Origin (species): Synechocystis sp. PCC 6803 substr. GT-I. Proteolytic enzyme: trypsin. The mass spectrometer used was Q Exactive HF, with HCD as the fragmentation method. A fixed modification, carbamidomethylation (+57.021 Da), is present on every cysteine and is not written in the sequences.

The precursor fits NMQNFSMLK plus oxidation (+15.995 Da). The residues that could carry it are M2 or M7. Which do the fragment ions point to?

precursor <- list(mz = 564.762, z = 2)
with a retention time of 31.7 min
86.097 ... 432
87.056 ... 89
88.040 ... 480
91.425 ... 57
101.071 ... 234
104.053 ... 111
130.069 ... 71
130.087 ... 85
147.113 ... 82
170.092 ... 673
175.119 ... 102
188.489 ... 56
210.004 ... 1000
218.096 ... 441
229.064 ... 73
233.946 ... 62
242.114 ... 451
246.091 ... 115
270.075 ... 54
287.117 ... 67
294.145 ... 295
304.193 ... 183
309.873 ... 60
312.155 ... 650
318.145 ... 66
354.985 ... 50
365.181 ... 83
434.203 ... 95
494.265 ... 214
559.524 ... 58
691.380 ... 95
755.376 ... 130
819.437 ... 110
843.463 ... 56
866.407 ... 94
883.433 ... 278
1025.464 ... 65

The modified site is M7, giving NMQNFSM(ox)LK. y4 at 494.265, y6 at 755.376 and y7 at 883.433 can be matched with the modification on M7, but not with it on M2.

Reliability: very high, 99%
Identified fragments: y1 147.113; y4 494.265; y6 755.376; y7 883.433; b2 246.091; y1-NH3 130.087; y6-CH4SO 691.380; y7-CH4SO 819.437; y7-NH3 866.407; b2-NH3 229.064; a1 87.056; a2 218.096; L/I immonium 86.097; Q immonium 101.071; M immonium 104.053